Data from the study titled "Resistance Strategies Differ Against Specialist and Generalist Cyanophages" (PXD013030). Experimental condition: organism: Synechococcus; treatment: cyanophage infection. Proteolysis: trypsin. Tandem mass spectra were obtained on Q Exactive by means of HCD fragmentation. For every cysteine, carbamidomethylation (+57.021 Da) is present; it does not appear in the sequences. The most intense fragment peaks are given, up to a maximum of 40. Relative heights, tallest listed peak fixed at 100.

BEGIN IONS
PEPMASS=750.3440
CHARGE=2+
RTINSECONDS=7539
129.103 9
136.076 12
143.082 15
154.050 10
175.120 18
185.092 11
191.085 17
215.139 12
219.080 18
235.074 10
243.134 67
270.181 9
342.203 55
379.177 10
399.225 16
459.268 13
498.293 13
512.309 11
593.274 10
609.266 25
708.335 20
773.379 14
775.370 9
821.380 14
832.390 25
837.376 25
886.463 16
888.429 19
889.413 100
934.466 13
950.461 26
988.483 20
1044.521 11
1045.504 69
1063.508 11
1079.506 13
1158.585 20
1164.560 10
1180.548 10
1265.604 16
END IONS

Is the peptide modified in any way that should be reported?
Yes, record oxidation on M12.

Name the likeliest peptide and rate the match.
SMTTELEVTEGM(+15.99)R (confidence 0.99)

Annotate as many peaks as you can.
y1 +R: 175.120
y3 +GM(+15.99): 379.177
y5 +TE: 609.266
y6 +V: 708.335
y7 +E: 837.376
y8 +L: 950.461
y9 +E: 1079.506
y10 +T: 1180.548
b2 +SM: 219.080
y7-CH4SO: 773.379
y8-CH4SO: 886.463
a2: 191.085
int(LEV): 342.203

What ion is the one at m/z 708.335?
At m/z 708.335 the ion is y6, which denotes the last 6 residues (VTEGMR), charge 1+.

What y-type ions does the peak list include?
y1, y3, y5, y6, y7, y8, y9 and y10.